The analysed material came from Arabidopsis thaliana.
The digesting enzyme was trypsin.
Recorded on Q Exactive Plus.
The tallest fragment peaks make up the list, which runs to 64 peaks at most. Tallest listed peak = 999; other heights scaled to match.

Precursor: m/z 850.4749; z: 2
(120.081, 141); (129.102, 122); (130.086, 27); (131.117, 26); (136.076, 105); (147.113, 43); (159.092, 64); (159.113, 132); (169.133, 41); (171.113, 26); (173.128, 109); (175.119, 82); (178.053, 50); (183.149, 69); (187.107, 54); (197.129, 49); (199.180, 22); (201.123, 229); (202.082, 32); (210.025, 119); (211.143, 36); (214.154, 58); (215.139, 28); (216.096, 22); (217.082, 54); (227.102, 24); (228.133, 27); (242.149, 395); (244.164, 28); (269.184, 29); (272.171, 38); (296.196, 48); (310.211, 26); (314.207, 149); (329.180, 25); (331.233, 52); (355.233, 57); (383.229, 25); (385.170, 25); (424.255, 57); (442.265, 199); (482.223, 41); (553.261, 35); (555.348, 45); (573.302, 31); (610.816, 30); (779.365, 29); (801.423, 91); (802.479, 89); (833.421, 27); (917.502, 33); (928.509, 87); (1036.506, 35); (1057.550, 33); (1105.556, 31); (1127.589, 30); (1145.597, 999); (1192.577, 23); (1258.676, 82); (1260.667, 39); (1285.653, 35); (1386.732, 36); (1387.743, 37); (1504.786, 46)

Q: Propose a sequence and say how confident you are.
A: SIIQIPMDTATLLQR 99%

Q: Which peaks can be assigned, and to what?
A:
1145.597	y10
242.149	int. IQ
201.123	b2
442.265	b4
314.207	b3
173.128	a2
802.479	y7
175.119	y1
1258.676	y11
183.149	int. IP-CO
214.154	int. IQ-CO
355.233	int. IIQ
424.255	b4-H2O
217.082	int. DT
197.129	int. TL-H2O
296.196	b3-H2O
555.348	b5
1387.743	y12 iso1
211.143	int. IP
1386.732	y12
917.502	y8
573.302	y10++
1127.589	y10-H2O
215.139	int. TL

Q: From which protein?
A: ATPase family AAA domain-containing protein At1g05910 (At1g05910, F4IAE9), residues 932 to 946; the same sequence is also encoded elsewhere (other genes: 3).

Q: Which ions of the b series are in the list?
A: b2, b3, b4 and b5.

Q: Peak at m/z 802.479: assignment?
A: The signal at m/z 802.479 corresponds to y7, namely the last 7 residues (TATLLQR), charge 1+.

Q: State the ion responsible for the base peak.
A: Peak m/z 1145.597 -> y10: the last 10 residues (PMDTATLLQR), charge 1+.